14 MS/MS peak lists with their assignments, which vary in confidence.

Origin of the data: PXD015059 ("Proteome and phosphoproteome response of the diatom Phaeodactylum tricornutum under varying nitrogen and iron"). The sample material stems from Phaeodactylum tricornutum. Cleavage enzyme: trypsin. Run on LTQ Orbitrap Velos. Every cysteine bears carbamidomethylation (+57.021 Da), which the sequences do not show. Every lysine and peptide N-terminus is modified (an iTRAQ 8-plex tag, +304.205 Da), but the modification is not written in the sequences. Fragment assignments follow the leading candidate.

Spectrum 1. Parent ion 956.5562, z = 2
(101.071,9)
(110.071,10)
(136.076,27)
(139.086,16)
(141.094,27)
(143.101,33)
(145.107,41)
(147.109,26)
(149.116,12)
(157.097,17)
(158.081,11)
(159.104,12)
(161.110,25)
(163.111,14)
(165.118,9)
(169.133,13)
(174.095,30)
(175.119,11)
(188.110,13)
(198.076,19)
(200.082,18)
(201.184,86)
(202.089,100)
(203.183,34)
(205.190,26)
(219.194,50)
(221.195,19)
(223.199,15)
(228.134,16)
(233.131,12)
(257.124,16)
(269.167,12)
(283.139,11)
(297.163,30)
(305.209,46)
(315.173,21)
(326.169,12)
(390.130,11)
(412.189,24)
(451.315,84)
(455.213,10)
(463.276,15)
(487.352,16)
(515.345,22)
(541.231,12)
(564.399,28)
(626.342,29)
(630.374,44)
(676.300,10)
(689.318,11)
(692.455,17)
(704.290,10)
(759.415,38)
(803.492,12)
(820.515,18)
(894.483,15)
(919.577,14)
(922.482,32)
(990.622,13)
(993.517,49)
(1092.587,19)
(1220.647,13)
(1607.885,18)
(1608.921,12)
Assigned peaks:
451.315,y1
564.399,y2
692.455,y3
820.515,y4
919.577,y5
990.622,y6
515.345,b2
630.374,b3
759.415,b4
922.482,b5
993.517,b6
1092.587,b7
1220.647,b8
803.492,y4-NH3
487.352,a2
894.483,a5
101.071,Imm-Q
136.076,Imm-Y
305.209,whole tag
Interpretation: PIDEYAVQQLK 99%
Precursor mass error: +2.7 ppm | Share of listed intensity explained: 34% | Backbone bonds with an ion: 9 of 10

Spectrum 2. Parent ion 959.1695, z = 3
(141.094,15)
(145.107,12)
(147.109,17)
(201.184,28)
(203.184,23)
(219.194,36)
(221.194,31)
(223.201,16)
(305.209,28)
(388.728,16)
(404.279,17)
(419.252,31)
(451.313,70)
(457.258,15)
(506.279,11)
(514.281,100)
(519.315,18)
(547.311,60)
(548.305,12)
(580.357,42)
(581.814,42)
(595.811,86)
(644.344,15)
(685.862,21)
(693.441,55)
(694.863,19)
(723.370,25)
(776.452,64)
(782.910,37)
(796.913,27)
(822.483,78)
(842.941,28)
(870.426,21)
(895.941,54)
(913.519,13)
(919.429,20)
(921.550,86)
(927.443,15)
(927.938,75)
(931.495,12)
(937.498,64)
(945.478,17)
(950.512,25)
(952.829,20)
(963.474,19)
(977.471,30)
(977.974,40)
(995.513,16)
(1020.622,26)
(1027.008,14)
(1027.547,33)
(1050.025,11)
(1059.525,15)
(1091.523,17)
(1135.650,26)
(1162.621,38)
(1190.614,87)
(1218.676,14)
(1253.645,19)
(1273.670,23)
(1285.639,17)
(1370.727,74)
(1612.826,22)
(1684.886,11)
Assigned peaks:
451.313,y1
580.357,y2
693.441,y3
822.483,y4
921.550,y5
1020.622,y6
1135.650,y7
1684.886,y12
842.941,y12^2
1050.025,y15^2
404.279,b1
776.452,b4
388.728,b4^2
913.519,b5
457.258,b5^2
1027.547,b6
514.281,b6^2
1190.614,b7
595.811,b7^2
644.344,b8^2
694.863,b9^2
723.370,b10^2
796.913,b11^2
870.426,b12^2
927.938,b13^2
977.471,b14^2
1027.008,b15^2
1091.523,b16^2
1218.676,y8-CH4SO
1370.727,b9-H2O
685.862,b9-H2O^2
919.429,b13-NH3^2
1162.621,a7
937.498,precursor-CH4SO^3
952.829,precursor-H2O^3
305.209,whole tag
977.974,b14^2 M+1
Interpretation: VRTDHNYPTGFM[Oxidation]DVVELEK isolated at M+1 99%
Share of listed intensity explained: 69% | Backbone bonds with an ion: 16 of 18

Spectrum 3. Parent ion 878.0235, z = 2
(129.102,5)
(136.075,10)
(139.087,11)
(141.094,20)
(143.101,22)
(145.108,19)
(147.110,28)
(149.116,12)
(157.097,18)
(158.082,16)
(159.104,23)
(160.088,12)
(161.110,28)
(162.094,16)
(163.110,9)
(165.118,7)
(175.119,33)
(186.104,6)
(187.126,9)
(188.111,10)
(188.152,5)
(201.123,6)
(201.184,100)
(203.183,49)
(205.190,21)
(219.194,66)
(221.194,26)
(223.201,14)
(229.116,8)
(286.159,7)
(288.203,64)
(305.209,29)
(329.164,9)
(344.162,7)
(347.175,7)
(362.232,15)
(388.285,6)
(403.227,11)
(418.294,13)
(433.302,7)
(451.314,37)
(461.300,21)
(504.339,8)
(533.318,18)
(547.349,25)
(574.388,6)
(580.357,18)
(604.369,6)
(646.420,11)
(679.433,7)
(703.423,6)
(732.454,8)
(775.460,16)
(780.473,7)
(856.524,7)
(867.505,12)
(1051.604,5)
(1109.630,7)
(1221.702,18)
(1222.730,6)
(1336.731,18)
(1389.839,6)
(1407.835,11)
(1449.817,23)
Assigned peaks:
175.119,y1
288.203,y2
403.227,y3
1051.604,y6
1221.702,y8
1336.731,y9
418.294,b1
533.318,b2
604.369,b3
703.423,b4
1449.817,b8-NH3
305.209,whole tag
Interpretation: IDAVTKDDIR isolated at M+1 99%
Share of listed intensity explained: 22% | Backbone bonds with an ion: 7 of 9

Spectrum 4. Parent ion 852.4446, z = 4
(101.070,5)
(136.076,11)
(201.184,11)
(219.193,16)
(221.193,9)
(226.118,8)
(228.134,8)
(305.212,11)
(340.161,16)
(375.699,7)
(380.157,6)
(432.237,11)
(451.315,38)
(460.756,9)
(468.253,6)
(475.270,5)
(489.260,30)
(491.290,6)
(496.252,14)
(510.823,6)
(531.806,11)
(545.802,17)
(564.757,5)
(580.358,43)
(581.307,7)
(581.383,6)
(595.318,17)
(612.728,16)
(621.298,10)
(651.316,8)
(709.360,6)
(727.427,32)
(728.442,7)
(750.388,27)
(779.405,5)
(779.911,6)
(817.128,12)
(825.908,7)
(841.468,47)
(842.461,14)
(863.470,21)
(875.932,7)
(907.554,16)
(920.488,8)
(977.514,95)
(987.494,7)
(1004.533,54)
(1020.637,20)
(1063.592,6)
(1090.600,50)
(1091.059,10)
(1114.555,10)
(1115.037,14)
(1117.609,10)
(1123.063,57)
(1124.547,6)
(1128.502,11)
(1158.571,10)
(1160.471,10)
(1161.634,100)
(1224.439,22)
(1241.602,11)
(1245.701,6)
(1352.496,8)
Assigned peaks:
451.315,y1
580.358,y2
727.427,y3
841.468,y4
1004.533,y5
1117.609,y6
825.908,y11^2
1123.063,y18^2
1158.571,y19^2
491.290,b1
651.316,b2
750.388,b3
863.470,b4
920.488,b5
977.514,b6
1090.600,b7
1161.634,b8
987.494,y5-NH3
1091.059,y18-CH4SO^2
1114.555,y18-NH3^2
226.118,int. APG
228.134,int. LGG
340.161,int. PGAN
496.252,int. PGANGV
101.070,Imm-Q
136.076,Imm-Y
305.212,whole tag
Interpretation: WCVLGGIAPGANGVVNGSM[Oxidation]QLYNFEK isolated at M+1 75%; else WCVLGGIAPGANGVVN[Deamidated]GSM[Oxidation]QLYNFEK 15%; else WCVLGGIAPGAN[Deamidated]GVVNGSM[Oxidation]QLYNFEK 5%; else WCVLGGIAP[Oxidation]GANGVVNGSMQLYNFEK isolated at M+1 5%

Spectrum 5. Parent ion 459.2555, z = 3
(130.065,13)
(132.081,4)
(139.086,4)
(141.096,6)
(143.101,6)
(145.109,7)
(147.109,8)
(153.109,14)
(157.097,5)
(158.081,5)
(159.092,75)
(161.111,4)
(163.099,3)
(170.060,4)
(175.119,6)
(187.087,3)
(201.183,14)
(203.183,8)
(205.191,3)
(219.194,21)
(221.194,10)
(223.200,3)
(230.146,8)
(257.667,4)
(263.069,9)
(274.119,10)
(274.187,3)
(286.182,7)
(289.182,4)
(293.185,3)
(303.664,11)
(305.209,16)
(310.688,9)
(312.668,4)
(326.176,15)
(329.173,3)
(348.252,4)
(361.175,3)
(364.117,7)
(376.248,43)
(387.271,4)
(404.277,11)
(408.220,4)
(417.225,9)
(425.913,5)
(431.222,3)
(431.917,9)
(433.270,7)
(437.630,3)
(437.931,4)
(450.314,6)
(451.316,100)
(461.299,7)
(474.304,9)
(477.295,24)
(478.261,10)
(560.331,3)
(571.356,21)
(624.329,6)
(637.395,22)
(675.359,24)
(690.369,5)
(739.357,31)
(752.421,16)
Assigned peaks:
175.119,y1
274.187,y2
387.271,y3
474.304,y4
571.356,y5
286.182,y5^2
404.277,b1
461.299,b2
690.369,b4
Interpretation: VGNDN[Deamidated]PSLVR 65%; else VGNDNPSLVR isolated at M+1 20%; else something else 15%
The 1 Da shift has two readings: isotope or deamidation.

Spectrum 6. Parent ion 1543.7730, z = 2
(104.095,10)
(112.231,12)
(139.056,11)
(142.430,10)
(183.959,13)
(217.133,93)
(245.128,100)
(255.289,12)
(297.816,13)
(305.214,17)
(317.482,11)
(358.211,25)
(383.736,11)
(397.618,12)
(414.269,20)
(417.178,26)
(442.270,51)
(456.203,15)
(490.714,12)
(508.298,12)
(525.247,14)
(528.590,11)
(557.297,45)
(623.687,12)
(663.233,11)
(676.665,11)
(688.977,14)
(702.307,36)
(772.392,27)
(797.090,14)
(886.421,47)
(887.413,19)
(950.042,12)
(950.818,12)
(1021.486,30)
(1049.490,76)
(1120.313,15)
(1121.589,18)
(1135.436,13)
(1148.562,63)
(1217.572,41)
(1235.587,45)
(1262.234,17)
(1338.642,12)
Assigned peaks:
442.270,b1
557.297,b2
772.392,b4
886.421,b5
1049.490,b6
1148.562,b7
1235.587,b8
1217.572,b8-H2O
414.269,a1
358.211,int. LPF
417.178,int. PGFD
305.214,whole tag
Interpretation: HDSQNYVSPGFDGLDNLITGLPFLY 85%; else something else 15%
Precursor mass error: -0.8 ppm | Share of listed intensity explained: 44% | Backbone bonds with an ion: 7 of 24

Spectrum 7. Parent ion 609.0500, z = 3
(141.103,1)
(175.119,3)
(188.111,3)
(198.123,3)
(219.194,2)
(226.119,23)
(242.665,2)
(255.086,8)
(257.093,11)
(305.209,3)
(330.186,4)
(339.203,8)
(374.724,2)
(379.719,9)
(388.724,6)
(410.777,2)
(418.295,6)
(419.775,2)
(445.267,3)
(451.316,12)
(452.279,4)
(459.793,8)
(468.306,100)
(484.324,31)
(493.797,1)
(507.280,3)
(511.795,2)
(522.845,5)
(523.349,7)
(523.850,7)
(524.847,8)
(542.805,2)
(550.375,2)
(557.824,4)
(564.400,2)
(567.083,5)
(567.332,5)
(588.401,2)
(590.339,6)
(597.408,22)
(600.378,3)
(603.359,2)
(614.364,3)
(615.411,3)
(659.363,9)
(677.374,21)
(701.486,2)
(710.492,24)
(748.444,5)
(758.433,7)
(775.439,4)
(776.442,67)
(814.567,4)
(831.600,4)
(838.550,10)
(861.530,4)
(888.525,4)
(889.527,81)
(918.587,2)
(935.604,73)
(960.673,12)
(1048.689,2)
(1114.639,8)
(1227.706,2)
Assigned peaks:
175.119,y1
484.324,y4
242.665,y4^2
597.408,y5
710.492,y6
838.550,y7
419.775,y7^2
935.604,y8
468.306,y8^2
1048.689,y9
524.847,y9^2
418.295,b1
590.339,b3
677.374,b4
776.442,b5
889.527,b6
1114.639,b8
459.793,y8-NH3^2
659.363,b4-H2O
758.433,b5-H2O
861.530,a6
198.123,int. PQ-CO
226.119,int. PQ
339.203,int. LPQ
Interpretation: LGDSVLPQIIPVLR isolated at M+1 99%
Share of listed intensity explained: 76% | Backbone bonds with an ion: 10 of 13

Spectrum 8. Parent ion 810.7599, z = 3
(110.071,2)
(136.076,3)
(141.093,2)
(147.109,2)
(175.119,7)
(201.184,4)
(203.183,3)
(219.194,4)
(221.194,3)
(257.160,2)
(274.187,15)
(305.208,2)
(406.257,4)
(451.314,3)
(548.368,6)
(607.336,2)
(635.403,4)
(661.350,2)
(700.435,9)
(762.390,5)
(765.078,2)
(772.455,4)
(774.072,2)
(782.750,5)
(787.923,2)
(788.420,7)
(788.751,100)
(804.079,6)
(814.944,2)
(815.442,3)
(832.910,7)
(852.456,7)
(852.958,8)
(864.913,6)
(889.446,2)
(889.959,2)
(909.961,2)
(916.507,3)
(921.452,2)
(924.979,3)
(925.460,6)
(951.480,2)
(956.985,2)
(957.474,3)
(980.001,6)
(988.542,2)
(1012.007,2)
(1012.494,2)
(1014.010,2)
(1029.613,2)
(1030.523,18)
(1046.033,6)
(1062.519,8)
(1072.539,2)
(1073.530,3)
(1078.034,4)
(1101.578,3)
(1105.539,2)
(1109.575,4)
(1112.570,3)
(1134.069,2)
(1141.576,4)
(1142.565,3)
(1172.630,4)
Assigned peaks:
175.119,y1
274.187,y2
700.435,y6
916.507,y8
1172.630,y11
787.923,y14^2
852.456,y15^2
909.961,y16^2
1012.007,y18^2
406.257,b1
864.913,b13^2
921.452,b14^2
956.985,b15^2
1078.034,b17^2
257.160,y2-NH3
980.001,y18-CH4SO^2
788.751,precursor-CH4SO^3
804.079,precursor-H2O^3
788.420,y14^2 M+1
852.958,y15^2 M+1
Interpretation: TGM[Oxidation]DEVFRGQATDIALEVR isolated at M+2 99%
Share of listed intensity explained: 56% | Backbone bonds with an ion: 11 of 18

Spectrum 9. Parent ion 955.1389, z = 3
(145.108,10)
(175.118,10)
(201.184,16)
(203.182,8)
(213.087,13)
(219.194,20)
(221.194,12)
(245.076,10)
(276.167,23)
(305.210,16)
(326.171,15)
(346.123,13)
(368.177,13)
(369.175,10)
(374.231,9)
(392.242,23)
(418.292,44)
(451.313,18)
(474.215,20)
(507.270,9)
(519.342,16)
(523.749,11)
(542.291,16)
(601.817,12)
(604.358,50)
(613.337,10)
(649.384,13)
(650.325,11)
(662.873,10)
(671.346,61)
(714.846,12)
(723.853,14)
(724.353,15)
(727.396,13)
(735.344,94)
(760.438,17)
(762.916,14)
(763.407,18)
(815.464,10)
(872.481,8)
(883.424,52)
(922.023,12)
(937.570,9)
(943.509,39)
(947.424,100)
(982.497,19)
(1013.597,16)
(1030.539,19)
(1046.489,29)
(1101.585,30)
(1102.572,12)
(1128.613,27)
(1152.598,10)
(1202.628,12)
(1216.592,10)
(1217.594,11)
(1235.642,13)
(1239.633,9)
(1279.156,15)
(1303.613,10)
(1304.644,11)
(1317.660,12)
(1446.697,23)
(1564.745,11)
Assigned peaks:
175.118,y1
735.344,y6
368.177,y6^2
947.424,y8
474.215,y8^2
1046.489,y9
523.749,y9^2
1216.592,y11
1303.613,y12
418.292,b1
604.358,b3
815.464,b5
872.481,b6
943.509,b7
1030.539,b8
1101.585,b9
1202.628,b10
1317.660,b11
1446.697,b12
671.346,y6-CH4SO
883.424,y8-CH4SO
982.497,y9-CH4SO
1152.598,y11-CH4SO
1239.633,y12-CH4SO
213.087,int. PD
245.076,int. DE
346.123,int. TDE
305.210,whole tag
1217.594,y11 M+1
Interpretation: LGEPNGASATDELSGIVPDPSTQM[Oxidation]R isolated at M+1 95%
Share of listed intensity explained: 61% | Backbone bonds with an ion: 16 of 24

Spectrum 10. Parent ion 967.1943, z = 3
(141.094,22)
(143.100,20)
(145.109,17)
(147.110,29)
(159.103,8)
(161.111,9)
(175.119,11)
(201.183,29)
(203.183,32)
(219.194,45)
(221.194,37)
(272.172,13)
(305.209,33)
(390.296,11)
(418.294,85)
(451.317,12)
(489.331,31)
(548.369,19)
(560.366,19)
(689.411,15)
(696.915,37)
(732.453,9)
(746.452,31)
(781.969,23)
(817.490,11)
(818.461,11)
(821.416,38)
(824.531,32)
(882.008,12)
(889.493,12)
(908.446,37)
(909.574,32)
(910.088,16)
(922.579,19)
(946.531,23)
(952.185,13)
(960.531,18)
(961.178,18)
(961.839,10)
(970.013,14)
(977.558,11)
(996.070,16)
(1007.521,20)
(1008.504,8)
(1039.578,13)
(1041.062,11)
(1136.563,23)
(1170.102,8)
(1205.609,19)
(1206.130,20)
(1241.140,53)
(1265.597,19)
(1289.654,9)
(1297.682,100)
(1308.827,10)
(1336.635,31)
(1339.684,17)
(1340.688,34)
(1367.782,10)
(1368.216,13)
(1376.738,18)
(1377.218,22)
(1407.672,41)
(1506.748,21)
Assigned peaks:
175.119,y1
272.172,y2
821.416,y7
908.446,y8
1007.521,y9
1136.563,y10
1265.597,y11
1336.635,y12
1407.672,y13
1506.748,y14
970.013,y15^2
1041.062,y17^2
1170.102,y19^2
1205.609,y20^2
1241.140,y21^2
418.294,b1
489.331,b2
560.366,b3
689.411,b4
818.461,b5
889.493,b6
960.531,b7
696.915,b8^2
746.452,b9^2
781.969,b10^2
817.490,b11^2
882.008,b12^2
946.531,b13^2
996.070,b14^2
1039.578,b15^2
390.296,a1
961.178,precursor-NH3^3
Interpretation: IAAEEAAKVAAEEVSPSYTTPR isolated at M+1 99%
Share of listed intensity explained: 51% | Backbone bonds with an ion: 17 of 21

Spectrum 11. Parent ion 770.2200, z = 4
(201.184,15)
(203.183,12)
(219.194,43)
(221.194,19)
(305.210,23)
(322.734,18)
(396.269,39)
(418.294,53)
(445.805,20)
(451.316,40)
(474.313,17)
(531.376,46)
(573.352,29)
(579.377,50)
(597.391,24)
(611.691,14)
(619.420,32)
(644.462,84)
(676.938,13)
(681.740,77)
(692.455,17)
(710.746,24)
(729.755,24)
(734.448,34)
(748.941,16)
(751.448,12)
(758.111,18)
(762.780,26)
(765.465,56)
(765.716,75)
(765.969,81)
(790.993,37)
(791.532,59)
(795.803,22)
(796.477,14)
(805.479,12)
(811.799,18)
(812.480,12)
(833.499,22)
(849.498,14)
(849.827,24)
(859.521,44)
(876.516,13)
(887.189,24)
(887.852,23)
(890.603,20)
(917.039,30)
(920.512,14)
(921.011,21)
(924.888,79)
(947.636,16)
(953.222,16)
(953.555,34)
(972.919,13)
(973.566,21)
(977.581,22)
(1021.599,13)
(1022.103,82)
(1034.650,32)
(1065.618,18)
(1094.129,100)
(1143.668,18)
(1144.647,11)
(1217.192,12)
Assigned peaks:
451.316,y1
579.377,y2
692.455,y3
619.420,y5^2
676.938,y6^2
734.448,y7^2
790.993,y8^2
859.521,y9^2
573.352,y9^3
917.039,y10^2
611.691,y10^3
973.566,y11^2
1022.103,y12^2
681.740,y12^3
1065.618,y13^2
710.746,y13^3
1094.129,y14^2
729.755,y14^3
1143.668,y15^2
762.780,y15^3
1217.192,y16^2
811.799,y16^3
849.498,y17^3
887.189,y18^3
418.294,b1
531.376,b2
644.462,b3
791.532,b4
890.603,b5
947.636,b6
1034.650,b7
748.941,b11^2
805.479,b12^2
920.512,b14^2
758.111,b15^3
795.803,b16^3
833.499,b17^3
796.477,b12-H2O^2
765.465,precursor-H2O^4
765.716,precursor-NH3^4
305.210,whole tag
765.969,precursor-NH3^4 M+1
849.827,y17^3 M+1
921.011,b14^2 M+1
Interpretation: IILFVGSPLDHLDDKLLQK isolated at M+1 99%
Share of listed intensity explained: 77% | Backbone bonds with an ion: 18 of 18

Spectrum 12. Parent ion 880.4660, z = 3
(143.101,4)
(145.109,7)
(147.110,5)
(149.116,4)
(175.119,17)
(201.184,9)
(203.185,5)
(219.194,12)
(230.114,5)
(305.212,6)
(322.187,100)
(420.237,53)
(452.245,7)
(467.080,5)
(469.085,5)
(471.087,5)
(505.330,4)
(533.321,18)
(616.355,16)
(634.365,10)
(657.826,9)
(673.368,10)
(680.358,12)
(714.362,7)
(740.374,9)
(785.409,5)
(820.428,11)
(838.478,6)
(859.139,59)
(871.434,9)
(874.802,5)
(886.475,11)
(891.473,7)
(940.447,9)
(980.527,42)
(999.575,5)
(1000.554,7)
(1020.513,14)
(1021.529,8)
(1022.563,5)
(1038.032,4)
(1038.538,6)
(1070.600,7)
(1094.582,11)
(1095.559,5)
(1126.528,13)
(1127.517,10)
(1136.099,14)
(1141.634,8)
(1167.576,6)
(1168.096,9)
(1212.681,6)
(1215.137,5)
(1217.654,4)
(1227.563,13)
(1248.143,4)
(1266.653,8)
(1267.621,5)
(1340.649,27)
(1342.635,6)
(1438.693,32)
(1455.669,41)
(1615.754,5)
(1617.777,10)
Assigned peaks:
175.119,y1
673.368,y6
886.475,y8
999.575,y9
1070.600,y10
1141.634,y11
1212.681,y12
980.527,y19^2
1038.032,y20^2
1094.582,y21^2
452.245,b1
680.358,b3
859.139,precursor-CH4SO^3
874.802,precursor-NH3^3
305.212,whole tag
1038.538,y20^2 M+1
Interpretation: M[Oxidation]IDPSSLVELAAALNVAQEVAR and a sodium ion in place of a proton (+21.982 Da), position not fixed by the fragments 40%; else something else 60%

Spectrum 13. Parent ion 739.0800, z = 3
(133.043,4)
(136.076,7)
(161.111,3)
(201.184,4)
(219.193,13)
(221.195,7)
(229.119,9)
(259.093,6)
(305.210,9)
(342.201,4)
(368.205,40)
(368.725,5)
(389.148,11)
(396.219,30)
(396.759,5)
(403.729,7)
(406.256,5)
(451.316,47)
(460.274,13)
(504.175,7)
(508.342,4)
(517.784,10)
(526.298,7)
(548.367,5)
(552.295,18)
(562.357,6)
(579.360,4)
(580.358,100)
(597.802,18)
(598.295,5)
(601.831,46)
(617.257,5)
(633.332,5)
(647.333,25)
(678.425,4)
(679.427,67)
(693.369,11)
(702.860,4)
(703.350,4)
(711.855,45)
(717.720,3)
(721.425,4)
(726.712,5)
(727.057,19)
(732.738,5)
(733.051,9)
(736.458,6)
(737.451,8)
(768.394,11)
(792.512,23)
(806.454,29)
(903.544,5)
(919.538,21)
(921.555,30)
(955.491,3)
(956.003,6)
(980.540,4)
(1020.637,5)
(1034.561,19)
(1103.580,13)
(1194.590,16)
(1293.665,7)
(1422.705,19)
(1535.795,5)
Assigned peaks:
451.316,y1
580.358,y2
679.427,y3
792.512,y4
396.759,y4^2
921.555,y5
406.256,b1
693.369,b4
806.454,b5
919.538,b6
1034.561,b7
1194.590,b8
1293.665,b9
1422.705,b10
1535.795,b11
903.544,y5-H2O
732.738,precursor-H2O^3
229.119,int. LD
342.201,int. ILD
389.148,int. LDC
504.175,int. DCVE
133.043,Imm-C(cam)
305.210,whole tag
Interpretation: TTGEILDCVELVEK isolated at M+1 99%
Share of listed intensity explained: 51% | Backbone bonds with an ion: 11 of 13

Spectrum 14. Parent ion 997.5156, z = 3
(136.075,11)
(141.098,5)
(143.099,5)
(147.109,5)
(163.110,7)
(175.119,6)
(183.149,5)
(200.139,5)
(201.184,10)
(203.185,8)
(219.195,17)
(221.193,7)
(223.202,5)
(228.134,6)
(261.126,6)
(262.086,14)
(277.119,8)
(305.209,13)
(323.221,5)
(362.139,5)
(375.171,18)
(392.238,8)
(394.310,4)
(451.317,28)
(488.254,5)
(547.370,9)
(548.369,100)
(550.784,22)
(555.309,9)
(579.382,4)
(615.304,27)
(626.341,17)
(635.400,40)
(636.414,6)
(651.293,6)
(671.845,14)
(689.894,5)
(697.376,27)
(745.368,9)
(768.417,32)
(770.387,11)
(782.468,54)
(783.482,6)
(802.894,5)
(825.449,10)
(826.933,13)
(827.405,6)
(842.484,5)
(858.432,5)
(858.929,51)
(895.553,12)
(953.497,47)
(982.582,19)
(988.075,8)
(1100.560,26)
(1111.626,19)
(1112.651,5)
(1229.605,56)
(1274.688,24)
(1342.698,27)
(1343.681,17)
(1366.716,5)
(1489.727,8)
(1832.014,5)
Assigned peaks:
451.317,y1
548.369,y2
635.400,y3
782.468,y4
895.553,y5
982.582,y6
1111.626,y7
1274.688,y8
555.309,b2
626.341,b3
697.376,b4
768.417,b5
953.497,b7
1100.560,b8
1229.605,b9
1342.698,b10
1489.727,b11
200.139,int. NL-CO
228.134,int. NL
261.126,int. LM[Oxidation]
262.086,int. M[Oxidation]N
277.119,int. FE
375.171,int. LM[Oxidation]N
488.254,int. LM[Oxidation]NL
136.075,Imm-Y
305.209,whole tag
Interpretation: SYAAAGQFELM[Oxidation]NLYQ[Deamidated]SLFSPK 90%
Precursor mass error: -3.6 ppm | Share of listed intensity explained: 64% | Backbone bonds with an ion: 17 of 20